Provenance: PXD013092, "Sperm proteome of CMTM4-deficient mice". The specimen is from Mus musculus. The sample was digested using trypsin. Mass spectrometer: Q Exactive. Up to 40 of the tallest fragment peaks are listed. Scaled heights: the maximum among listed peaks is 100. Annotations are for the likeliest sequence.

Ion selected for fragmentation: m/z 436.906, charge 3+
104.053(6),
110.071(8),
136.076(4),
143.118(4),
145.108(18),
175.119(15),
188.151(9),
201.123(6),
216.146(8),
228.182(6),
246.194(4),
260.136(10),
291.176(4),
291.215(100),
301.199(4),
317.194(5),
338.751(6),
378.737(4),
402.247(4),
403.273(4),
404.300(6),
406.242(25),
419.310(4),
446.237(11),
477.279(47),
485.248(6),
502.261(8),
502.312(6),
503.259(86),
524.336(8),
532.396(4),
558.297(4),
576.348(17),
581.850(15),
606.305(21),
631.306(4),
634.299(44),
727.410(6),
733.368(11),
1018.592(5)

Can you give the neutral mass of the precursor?
Taking the proton mass 1.00728 off the m/z and then multiplying by 3 gives 1307.696 Da.

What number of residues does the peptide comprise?
10 residues.

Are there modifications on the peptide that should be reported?
Yes. To be listed: an iTRAQ 4-plex tag on the N-terminus and an iTRAQ 4-plex tag on K10.

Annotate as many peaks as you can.
y1 +K(itraq4): 291.215
y2 +D: 406.242
y3 +A: 477.279
y4 +V: 576.348
b1 +(itraq4)-A: 216.146
b2 +T: 317.194
b3 +E: 446.237
b4 +G: 503.259
b5 +M: 634.299
b6 +V: 733.368
b4-H2O: 485.248
a1: 188.151
a5: 606.305
imm(M): 104.053
intact tag: 145.108

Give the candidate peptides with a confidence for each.
1. (itraq4)-ATEGMVVADK(itraq4), probability 99%